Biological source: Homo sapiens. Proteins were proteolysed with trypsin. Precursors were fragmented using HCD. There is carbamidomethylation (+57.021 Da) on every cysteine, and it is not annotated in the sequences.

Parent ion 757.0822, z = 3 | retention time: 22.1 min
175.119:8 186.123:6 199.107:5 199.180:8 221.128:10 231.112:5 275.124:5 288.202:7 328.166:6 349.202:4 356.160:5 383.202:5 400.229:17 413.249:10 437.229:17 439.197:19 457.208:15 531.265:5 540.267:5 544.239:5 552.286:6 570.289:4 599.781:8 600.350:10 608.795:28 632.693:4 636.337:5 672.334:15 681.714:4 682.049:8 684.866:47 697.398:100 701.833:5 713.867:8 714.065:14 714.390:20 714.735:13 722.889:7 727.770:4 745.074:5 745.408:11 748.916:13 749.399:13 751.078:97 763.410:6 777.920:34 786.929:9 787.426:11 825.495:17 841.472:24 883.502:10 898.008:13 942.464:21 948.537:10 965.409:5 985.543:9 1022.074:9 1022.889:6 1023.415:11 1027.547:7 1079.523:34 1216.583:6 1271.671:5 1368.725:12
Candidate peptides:
1. EPFTLGKKPPFSDKPSIPAGR 99%
Elemental formula: C105H165N27O29
Theoretical neutral mass: 2268.2267 Da
Mass error: -0.8 ppm
Bonds covered: 14 of 20
Protein: Lymphocyte cytosolic protein 2 (LCP2, Q13094)
Protein positions: 253-273
Organism: Homo sapiens
Order not fixed by the main ion series: G6-K7, P10-F11, S12-D13, S16-I17, P18-G20
Ion assignments: y1 175.119, internal-GK 186.123, a2 199.107, y7++ 349.202, b3-H2O 356.160, y4-NH3 383.202, y4 400.229, y8++ 413.249, b4-H2O 457.208, internal-PPFSD 544.239, b5-H2O 570.289, y6 600.350, y18+++ 632.693, y12++ 636.337, internal-PPFSDK 672.334, y19+++ 681.714, y19+++ M+1 682.049, y13++ 684.866, y7 697.398, b13-H2O++ 713.867, y20+++ 714.065, b13++ 722.889, y14++ 748.916, p-H2O+++ 751.078, b14-H2O++ 777.920, b14++ 786.929, b14++ M+1 787.426, y8 825.495, y16++ 841.472, b8-H2O 883.502, y17++ 898.008, y18++ 948.537, y19++ 1022.074, y10 1027.547, y12 1271.671, y13 1368.725